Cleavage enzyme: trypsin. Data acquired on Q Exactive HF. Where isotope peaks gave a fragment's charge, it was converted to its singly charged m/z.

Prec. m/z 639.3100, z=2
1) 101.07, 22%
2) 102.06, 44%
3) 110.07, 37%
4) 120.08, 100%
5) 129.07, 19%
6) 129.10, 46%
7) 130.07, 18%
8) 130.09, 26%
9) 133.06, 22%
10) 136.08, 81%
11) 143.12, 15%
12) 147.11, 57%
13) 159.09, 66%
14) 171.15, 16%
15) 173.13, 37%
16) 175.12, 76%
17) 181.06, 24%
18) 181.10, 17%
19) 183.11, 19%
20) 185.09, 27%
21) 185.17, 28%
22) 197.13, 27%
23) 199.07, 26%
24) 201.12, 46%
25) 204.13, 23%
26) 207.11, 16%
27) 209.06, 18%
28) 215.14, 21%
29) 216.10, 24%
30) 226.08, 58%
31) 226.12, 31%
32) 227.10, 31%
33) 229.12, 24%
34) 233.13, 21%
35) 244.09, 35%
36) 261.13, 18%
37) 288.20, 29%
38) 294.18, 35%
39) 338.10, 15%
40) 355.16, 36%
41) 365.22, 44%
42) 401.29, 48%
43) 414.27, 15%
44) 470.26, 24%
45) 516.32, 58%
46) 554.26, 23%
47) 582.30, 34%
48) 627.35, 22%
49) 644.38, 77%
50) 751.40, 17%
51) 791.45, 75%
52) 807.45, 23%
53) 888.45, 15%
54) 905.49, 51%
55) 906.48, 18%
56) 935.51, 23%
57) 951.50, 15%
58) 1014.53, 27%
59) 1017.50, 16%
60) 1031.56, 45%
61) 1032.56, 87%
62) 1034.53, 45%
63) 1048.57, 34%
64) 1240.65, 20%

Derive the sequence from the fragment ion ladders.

The precursor ion at m/z 639.3100 carries charge 2+, so its neutral mass is 1276.605 Da.

The y series is read from the C-terminus and starts from water plus a proton (19.018):
y1 175.12: +156.10 = R
y2 288.20: +113.08 = L/I
y3 401.29: +113.09 = L/I
y4 516.32: +115.03 = D
y5 644.38: +128.06 = Q
y6 791.45: +147.07 = F
y7 905.49: +114.04 = N
y8 1034.53: +129.04 = E
Interval from the last y ion to the full peptide (MH+): 243.08 = a gap that fits D + Q, or E + N, or G + W (order open)

That gives <243.08>ENFQDLLR; these steps do not settle the rest. Any L could be I.

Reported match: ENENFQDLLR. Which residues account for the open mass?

Gap 243.08 -> EN (243.086)
Total: 1276.605 Da calculated, 1276.605 Da from the precursor.

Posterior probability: 0.99
Fragment ions:
Imm-Q: 101.07
a1: 102.06
Imm-F: 120.08
y1: 175.12
a2: 216.10
b2-H2O: 226.08
b2: 244.09
y2: 288.20
y3: 401.29
int QDLL: 470.26
y4: 516.32
y5-NH3: 627.35
y5: 644.38
y6: 791.45
y7-NH3: 888.45
y7: 905.49
y8-NH3: 1017.50
y8: 1034.53